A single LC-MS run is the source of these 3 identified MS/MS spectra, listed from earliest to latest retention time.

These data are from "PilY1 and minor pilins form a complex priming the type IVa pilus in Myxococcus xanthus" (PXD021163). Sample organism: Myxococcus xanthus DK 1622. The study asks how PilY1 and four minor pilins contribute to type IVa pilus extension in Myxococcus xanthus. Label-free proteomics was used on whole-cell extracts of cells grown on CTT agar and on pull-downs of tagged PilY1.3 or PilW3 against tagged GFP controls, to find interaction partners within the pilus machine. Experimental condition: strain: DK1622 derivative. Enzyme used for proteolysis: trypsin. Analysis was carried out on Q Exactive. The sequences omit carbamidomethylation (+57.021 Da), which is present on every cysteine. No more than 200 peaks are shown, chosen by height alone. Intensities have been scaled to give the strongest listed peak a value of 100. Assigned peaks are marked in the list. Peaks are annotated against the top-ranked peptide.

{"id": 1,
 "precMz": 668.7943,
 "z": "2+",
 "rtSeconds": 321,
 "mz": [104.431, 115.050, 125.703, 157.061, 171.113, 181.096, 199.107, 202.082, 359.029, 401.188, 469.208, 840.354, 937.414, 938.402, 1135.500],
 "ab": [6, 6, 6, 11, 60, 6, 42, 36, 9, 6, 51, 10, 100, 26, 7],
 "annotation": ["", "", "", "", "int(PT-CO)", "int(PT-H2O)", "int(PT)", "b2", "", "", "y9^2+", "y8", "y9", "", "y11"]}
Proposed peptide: SNPTPSDSSDTTK [probable]

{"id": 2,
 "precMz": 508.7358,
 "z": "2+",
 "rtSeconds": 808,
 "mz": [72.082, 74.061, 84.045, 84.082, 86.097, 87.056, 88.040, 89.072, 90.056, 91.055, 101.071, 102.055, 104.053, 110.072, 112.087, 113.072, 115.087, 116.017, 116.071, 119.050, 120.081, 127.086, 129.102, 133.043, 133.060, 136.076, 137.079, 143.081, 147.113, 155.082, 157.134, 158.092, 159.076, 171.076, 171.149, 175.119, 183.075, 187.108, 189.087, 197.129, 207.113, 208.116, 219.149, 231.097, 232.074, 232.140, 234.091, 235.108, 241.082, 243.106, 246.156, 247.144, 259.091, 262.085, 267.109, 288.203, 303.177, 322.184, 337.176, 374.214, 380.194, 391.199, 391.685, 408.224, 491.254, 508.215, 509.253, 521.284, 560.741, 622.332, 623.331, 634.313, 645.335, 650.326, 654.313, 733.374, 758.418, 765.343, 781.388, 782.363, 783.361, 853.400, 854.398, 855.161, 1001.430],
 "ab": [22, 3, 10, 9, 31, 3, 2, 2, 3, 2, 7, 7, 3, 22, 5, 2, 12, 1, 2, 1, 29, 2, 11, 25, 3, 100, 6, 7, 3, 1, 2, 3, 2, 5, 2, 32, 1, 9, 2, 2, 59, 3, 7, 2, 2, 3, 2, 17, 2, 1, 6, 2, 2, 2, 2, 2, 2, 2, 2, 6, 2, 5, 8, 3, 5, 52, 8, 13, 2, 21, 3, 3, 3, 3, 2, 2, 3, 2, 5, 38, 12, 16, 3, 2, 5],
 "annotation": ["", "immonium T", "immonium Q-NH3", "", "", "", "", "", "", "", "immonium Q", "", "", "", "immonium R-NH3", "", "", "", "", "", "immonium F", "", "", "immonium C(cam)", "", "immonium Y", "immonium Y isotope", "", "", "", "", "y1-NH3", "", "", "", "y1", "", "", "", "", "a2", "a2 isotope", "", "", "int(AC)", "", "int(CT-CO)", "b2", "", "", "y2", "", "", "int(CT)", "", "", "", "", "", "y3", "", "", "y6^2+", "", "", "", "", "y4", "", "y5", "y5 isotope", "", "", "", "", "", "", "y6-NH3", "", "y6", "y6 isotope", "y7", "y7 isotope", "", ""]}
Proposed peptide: YACTFQAR [confident]

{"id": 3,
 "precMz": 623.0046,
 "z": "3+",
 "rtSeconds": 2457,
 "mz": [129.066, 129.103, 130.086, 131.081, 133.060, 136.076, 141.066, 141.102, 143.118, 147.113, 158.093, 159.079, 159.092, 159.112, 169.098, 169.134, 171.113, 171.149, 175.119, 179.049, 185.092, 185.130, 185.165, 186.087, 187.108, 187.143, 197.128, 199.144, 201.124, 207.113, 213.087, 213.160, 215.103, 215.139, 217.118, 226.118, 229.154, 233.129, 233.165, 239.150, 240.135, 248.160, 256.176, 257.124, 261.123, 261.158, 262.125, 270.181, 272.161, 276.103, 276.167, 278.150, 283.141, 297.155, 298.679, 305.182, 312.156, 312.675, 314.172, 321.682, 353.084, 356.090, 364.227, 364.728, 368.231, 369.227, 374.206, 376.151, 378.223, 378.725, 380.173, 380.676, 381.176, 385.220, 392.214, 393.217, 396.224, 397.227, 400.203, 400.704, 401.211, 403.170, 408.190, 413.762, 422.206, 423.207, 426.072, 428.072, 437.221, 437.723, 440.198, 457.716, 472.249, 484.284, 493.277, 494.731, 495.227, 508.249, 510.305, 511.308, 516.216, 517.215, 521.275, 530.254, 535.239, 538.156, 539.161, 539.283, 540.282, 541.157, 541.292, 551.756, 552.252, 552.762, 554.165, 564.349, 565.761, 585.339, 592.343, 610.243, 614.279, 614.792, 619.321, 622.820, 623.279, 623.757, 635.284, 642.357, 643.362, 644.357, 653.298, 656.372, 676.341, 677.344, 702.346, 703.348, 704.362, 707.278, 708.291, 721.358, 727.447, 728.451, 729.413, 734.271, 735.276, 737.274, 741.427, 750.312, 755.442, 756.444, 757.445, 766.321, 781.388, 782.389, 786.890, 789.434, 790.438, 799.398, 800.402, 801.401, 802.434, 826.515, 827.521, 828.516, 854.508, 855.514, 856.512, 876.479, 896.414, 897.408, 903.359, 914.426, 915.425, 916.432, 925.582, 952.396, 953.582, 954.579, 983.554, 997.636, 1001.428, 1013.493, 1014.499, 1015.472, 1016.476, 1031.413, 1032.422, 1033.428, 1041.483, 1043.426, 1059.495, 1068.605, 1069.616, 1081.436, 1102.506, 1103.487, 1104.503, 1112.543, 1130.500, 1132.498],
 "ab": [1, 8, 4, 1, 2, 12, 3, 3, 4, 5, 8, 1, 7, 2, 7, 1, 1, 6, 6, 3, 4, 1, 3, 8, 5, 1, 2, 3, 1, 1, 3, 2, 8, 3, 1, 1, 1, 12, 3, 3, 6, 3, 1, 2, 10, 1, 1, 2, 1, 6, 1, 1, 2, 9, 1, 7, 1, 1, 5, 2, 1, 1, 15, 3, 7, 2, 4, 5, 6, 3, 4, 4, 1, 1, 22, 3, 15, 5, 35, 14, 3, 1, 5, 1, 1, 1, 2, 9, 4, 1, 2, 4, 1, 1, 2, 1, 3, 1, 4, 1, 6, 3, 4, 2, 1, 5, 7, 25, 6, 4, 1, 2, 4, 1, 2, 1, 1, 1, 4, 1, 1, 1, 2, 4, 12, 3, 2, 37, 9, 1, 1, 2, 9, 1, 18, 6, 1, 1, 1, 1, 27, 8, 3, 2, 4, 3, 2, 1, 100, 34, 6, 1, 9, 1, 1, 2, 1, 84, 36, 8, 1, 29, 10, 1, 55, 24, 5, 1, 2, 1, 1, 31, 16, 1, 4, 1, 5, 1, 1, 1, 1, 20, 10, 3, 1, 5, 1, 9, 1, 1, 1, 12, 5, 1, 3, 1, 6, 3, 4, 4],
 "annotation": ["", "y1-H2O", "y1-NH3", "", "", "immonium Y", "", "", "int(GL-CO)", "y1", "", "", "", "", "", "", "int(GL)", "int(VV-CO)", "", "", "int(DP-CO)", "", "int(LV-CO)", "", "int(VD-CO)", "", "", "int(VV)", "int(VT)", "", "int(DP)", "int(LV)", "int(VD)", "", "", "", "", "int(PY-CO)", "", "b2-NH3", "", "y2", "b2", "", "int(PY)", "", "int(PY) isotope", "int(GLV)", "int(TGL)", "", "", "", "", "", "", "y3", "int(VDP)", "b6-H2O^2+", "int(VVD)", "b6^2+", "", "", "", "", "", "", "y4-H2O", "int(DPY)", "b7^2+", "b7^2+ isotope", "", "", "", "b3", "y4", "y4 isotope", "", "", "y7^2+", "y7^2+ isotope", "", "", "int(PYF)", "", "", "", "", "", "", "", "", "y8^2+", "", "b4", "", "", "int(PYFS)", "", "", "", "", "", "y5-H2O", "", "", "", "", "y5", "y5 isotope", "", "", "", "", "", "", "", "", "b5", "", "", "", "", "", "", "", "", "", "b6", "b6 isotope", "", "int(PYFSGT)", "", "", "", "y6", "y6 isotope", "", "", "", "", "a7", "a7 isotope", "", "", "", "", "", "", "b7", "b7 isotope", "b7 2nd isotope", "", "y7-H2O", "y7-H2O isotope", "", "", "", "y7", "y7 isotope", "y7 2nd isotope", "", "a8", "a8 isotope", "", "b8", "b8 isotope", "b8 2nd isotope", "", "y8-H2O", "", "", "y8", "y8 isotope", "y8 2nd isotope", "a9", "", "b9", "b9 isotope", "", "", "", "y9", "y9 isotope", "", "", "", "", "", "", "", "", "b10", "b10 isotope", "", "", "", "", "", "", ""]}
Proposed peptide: VREVTGLVVDPYFSGTK [confident]